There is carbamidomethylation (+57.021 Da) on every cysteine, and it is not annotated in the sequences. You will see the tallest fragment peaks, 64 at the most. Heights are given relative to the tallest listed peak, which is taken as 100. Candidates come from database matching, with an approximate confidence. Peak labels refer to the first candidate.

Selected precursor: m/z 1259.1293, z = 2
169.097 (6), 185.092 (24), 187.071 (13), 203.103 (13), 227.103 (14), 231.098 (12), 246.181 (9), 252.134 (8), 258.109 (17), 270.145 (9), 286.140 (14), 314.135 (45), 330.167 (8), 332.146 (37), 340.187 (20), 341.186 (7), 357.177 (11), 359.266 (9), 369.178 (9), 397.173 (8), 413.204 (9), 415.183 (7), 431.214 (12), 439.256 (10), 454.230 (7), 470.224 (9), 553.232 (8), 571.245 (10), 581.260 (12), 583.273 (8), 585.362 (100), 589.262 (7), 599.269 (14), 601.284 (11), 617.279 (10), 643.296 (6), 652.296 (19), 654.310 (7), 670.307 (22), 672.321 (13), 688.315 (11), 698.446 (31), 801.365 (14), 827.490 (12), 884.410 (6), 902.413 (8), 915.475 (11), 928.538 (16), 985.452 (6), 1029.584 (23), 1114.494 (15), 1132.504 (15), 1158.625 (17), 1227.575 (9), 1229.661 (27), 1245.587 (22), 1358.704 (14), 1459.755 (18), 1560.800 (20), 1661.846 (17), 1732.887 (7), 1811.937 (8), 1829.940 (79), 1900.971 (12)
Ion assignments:
246.181,y2 +VK
359.266,y3 +I
585.362,y5 +PE
698.446,y6 +L
827.490,y7 +E
928.538,y8 +T
1029.584,y9 +T
1158.625,y10 +E
1229.661,y11 +A
1358.704,y12 +E
1459.755,y13 +T
1560.800,y14 +T
1661.846,y15 +T
1732.887,y16 +A
1829.940,y17 +P
915.475,y17(2+)
1900.971,y18 +A
203.103,b2 +TT
332.146,b3 +E
431.214,b4 +V
617.279,b6 +GE
688.315,b7 +A
1811.937,y17-H2O
185.092,b2-H2O
314.135,b3-H2O
413.204,b4-H2O
470.224,b5-H2O
599.269,b6-H2O
670.307,b7-H2O
169.097,int AP
187.071,int GE
227.103,int PE
231.098,int TE
252.134,int PAT-H2O
258.109,int GEA
270.145,int PAT
286.140,int EVG
330.167,int TEV
340.187,int ELP
357.177,int VGEA
369.178,int EAPA
415.183,int EVGE
439.256,int PEIV
601.284,int PATTTE
Peptide call: TTEVGEAPATTTEAETTELPEIVK
Confidence: secure, 99%
Chemical formula: C107H177N25O44
Intensity explained: 79%
Bond coverage: 19 of 23
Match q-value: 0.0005
Order taken from the database: G5-E6, P20-E21, V23-K24

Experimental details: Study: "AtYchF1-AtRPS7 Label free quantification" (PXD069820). The sample was prepared from Arabidopsis thaliana. Conditions of this sample: material: whole seedlings; time: 11 days old. Digestion: trypsin. The fragmentation method was HCD, and the measurements were made on Orbitrap Fusion Lumos.